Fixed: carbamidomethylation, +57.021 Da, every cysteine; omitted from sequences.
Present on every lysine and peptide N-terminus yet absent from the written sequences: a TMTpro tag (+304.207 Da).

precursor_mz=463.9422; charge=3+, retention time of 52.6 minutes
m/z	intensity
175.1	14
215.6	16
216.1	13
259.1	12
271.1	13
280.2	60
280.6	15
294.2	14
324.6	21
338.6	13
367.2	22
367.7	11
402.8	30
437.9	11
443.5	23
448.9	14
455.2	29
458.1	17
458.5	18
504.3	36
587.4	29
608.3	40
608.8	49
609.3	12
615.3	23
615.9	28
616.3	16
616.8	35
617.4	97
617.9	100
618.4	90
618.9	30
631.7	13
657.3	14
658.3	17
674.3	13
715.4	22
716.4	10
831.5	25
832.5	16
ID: AQLVDEVRR, 99%
Modifications: only the fixed ones | Elemental formula: C53[13C]7H105N17[15N]2O18 | Theoretical neutral mass: 1388.8061 Da | Precursor mass error: -0.9 ppm | Explained intensity: 30% | Bonds covered: 5 of 8 | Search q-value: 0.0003 | From protein: glycogen phosphorylase (KY5_5584, A0A291QG66) | Position in protein: 485-493 | Measured neutral mass: 1388.805 Da
Peak annotations:
m/z 175.1: y1
m/z 280.2: y4^2
m/z 674.3: y5
m/z 504.3: b2
m/z 617.4: b3
m/z 831.5: b5
m/z 608.8: b8^2
m/z 458.1: prec-18^3
m/z 832.5: b5 M+1

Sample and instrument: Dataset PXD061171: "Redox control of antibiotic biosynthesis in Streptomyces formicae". The sample was prepared from Streptomyces formicae. Conditions of this sample: material: whole-cell biomass; medium: SFM agar; time: 5 days growth. The peptides come from proteins digested with trypsin. The spectra come from Orbitrap Eclipse, and fragmentation was by CID. Fragments were measured at unit resolution, so match them within 0.5 m/z.